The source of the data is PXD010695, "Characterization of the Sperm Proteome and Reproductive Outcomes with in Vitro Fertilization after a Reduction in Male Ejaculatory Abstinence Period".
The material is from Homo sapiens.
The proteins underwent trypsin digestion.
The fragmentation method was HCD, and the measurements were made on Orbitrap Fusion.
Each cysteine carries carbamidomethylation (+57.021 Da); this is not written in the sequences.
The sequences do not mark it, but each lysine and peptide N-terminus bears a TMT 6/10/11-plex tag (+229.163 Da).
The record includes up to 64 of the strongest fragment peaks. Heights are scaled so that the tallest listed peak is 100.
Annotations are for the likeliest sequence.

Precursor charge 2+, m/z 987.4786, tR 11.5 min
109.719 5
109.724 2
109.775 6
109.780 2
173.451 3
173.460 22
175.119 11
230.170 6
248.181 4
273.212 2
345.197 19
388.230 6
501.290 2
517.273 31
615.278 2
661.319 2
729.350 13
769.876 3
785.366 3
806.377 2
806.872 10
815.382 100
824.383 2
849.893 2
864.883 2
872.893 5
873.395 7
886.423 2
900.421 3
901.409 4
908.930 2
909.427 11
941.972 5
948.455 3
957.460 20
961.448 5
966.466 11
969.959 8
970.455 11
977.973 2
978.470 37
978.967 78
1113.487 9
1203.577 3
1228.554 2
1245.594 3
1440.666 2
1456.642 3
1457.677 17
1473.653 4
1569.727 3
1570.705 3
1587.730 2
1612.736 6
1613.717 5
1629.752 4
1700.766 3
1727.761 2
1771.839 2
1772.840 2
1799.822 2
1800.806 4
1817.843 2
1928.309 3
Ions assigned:
* 175.119 = y1
* 230.170 = tag ion
* 345.197 = b1
* 388.230 = y3
* 501.290 = b3
* 517.273 = y4
* 615.278 = y5-NH3
* 661.319 = b4
* 729.350 = y6
* 806.377 = b5-H2O
* 806.872 = y13-NH3^2
* 815.382 = y13^2
* 824.383 = b5
* 900.421 = b13^2
* 961.448 = b6
* 978.470 = p-H2O^2
* 978.967 = p-NH3^2
* 1245.594 = b8
* 1440.666 = b10-NH3
* 1456.642 = y11-NH3
* 1457.677 = b10
* 1473.653 = y11
* 1612.736 = y13-NH3
* 1629.752 = y13
* 1700.766 = b12
* 1771.839 = a13
* 1772.840 = a13 isotope
* 1799.822 = b13
Assignment: N[+0.9840]GVCYHQRPDENVR (very strong, 99%)
Mods: deamidation on N1
Calculated monoisotopic mass: 1972.9376 Da
Precursor error: +2.5 ppm
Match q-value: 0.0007
Protein match: Transmembrane protein 190 (TMEM190, Q8WZ59)
Taxon: Homo sapiens
Neutral mass: 1972.943 Da
Order taken from the database: G2-V3, Q7-R8, P9-D10